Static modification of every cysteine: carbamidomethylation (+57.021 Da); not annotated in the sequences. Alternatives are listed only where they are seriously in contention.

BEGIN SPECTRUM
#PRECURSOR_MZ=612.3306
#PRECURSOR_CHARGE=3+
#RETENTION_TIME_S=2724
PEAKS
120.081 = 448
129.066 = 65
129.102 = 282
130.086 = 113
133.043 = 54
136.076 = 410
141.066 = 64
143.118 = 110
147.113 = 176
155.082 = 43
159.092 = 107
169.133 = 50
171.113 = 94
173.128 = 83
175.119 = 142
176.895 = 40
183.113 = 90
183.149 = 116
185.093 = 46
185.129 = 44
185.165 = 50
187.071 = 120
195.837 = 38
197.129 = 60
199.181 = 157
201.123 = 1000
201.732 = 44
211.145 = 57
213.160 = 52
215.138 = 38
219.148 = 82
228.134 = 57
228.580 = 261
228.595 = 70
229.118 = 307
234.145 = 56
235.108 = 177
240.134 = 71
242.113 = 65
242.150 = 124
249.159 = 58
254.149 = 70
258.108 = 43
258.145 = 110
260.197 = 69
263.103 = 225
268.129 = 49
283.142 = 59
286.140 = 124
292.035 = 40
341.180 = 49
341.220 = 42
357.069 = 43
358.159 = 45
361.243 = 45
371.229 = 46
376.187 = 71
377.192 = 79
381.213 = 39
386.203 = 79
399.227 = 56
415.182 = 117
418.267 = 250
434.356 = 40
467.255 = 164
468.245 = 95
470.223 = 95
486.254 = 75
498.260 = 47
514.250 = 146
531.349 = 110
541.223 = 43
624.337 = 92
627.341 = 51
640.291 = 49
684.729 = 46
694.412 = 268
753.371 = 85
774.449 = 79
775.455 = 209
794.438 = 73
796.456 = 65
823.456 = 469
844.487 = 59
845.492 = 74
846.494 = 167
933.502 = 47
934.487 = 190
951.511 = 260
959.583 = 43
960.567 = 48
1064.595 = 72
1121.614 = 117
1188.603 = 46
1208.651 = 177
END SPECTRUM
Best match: DLEGVISGLQEYLGTIK
Confidence: confident
Molecular formula: C82H135N19O28 | Monoisotopic mass: 1833.9724 Da | Matched intensity: 57% | Backbone bonds with an ion: 15 of 16 | Precursor neutral mass: 1833.970 Da
Peak assignments: 129.10 is y1-18, 130.09 is y1-17, 136.08 is imm. Y, 143.12 is internal GL-28, 147.11 is y1, 171.11 is internal GL, 185.17 is internal VI-28, 187.07 is internal EG, 197.13 is internal TI-18, 201.12 is a2, 213.16 is internal VI, 215.14 is internal TI, 229.12 is b2, 240.13 is internal ISG-18, 242.15 is internal LQ, 258.11 is internal QE, 258.15 is internal ISG, 260.20 is y2, 268.13 is internal EGV-18, 286.14 is internal EGV, 358.16 is b3, 361.24 is y3, 371.23 is internal ISGL, 386.20 is internal SGLQ, 415.18 is b4, 418.27 is y4, 467.26 is y8-18^2, 486.25 is a5, 514.25 is b5, 531.35 is y5, 694.41 is y6, 753.37 is b8-18, 823.46 is y7, 933.50 is y8-18, 934.49 is y8-17, 951.51 is y8, 1064.60 is y9, 1121.61 is y10, 1208.65 is y11

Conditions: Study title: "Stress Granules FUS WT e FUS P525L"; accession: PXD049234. Organism: Homo sapiens. Recorded for this sample: material: stress granule immunoprecipitate; genotype: FUS P525L; treatment: anti-GFP pull-down (GFP-G3BP1); stress: sodium arsenite 0.5 mM. The protease used was trypsin. Data were collected with HCD fragmentation on Orbitrap Exploris 480.